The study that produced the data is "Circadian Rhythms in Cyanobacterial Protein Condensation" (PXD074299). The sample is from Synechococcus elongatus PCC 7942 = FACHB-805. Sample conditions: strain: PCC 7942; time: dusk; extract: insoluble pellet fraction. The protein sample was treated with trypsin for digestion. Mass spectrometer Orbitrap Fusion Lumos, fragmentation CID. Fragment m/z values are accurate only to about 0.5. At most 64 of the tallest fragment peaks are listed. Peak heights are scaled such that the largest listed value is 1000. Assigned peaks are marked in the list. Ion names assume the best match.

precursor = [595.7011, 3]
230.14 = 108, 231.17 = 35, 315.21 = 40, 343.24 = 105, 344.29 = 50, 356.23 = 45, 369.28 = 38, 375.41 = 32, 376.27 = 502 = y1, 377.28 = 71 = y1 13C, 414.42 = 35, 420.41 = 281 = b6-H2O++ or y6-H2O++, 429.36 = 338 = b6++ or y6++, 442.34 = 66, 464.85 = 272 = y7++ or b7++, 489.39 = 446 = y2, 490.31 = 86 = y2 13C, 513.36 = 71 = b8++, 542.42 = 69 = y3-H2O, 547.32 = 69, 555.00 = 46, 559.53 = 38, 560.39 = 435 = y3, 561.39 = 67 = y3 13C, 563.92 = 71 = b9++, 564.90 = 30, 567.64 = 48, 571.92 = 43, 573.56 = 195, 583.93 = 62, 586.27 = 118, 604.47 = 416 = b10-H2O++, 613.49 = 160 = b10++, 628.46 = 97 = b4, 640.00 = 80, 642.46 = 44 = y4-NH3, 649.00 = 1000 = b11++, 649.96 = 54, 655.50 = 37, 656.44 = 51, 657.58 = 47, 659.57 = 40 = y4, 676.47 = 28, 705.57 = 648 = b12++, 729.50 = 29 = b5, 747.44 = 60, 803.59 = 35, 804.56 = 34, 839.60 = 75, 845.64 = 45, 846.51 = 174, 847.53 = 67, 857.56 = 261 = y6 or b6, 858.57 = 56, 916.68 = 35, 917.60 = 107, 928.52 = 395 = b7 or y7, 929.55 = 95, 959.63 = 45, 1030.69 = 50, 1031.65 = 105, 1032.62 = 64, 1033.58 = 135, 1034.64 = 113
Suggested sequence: (+229.16)-DLGLTQAPTVALK(+229.16), probability 0.99
PTMs: a TMT 6/10/11-plex tag on the N-terminus and a TMT 6/10/11-plex tag on K13
Calculated mass: 1784.0813 Da
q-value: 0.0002